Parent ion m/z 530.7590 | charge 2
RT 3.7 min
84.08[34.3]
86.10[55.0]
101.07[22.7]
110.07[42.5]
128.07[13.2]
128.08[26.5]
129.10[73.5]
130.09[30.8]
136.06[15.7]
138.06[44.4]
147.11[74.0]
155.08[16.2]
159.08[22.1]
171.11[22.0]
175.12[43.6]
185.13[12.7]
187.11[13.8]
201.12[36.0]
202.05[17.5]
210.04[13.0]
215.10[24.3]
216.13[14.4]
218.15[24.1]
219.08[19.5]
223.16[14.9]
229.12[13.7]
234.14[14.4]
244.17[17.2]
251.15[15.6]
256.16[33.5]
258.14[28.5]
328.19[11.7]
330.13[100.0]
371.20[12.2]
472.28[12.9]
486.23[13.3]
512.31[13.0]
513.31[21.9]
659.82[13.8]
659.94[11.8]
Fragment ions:
imm. K-NH3: 84.08
imm. L/I: 86.10
imm. Q: 101.07
imm. H: 110.07
y1-H2O+: 129.10
y1-NH3+: 130.09
y1+: 147.11
b2-CH4SO+: 155.08
y2-H2O+: 216.13
b2+: 219.08
y2+: 234.14
y3+: 371.20
y8-H2O++: 486.23
Best candidate: AM(ox)QETIHSK
Confidence: 0.99
Mods: oxidation on M2 | Calculated mass: 1059.5019 Da | Precursor error: +1.5 ppm | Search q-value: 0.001 | Protein: Cytochrome P450 (cyp-25a2, Q27476) | Residues: 152-160 | Taxon: Caenorhabditis elegans

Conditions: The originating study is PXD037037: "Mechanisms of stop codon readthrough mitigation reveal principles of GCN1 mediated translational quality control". The study's record names Caenorhabditis elegans and Homo sapiens. Digestion was done with trypsin. Fragmentation by HCD; spectra measured on Q Exactive HF.